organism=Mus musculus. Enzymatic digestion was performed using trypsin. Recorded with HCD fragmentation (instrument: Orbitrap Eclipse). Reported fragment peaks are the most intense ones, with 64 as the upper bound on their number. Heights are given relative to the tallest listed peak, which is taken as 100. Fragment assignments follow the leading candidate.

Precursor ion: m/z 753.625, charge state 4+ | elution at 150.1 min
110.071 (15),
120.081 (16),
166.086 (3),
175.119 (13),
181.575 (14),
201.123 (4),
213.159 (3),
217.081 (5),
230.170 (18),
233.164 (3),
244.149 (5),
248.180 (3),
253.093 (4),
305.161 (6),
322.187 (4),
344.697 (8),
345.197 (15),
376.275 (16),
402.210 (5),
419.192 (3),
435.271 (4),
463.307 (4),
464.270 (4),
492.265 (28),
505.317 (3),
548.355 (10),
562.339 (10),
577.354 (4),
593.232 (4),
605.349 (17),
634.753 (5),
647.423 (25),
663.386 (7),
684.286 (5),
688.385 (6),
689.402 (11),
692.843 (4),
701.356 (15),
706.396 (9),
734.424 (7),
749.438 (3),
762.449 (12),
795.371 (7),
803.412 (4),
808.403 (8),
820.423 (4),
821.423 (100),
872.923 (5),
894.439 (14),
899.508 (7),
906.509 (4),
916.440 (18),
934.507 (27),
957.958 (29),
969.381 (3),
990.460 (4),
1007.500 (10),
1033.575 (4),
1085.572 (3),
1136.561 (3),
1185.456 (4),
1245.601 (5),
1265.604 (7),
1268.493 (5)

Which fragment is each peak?
y1 = 175.12, y2 = 322.19, y3 = 435.27, y4 = 548.36, y5 = 647.42, y6 = 762.45, y7 = 899.51, y9 = 1085.57, y10 = 1245.60, y11++ = 701.36, y13++ = 808.40, y14++ = 872.92, y15++ = 916.44, b1 = 345.20, b2 = 492.27, b3 = 605.35, b4 = 706.40, b5 = 821.42, b6 = 934.51, b7 = 1033.58, y2-NH3 = 305.16, y11-NH3++ = 692.84, b4-H2O = 688.39, b5-H2O = 803.41, a2 = 464.27, a3 = 577.35, a6 = 906.51, internal LV = 213.16, internal TD = 217.08, internal HD = 253.09, immonium H = 110.07, immonium F = 120.08, cleaved tag = 230.17

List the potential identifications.
[+229.1629]-DFLTDLVM[+15.9949]SEVDRC[+57.0215]GEHDVLIFR
Match probability: 0.99

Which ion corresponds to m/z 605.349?
The peak at m/z 605.349 is assigned to b3, which represents the first 3 residues (DFL), charge 1+.

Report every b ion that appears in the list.
b1, b2, b3, b4, b5, b6 and b7.

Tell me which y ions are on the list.
y1, y2, y3, y4, y5, y6, y7, y9, y10, y11, y13, y14 and y15.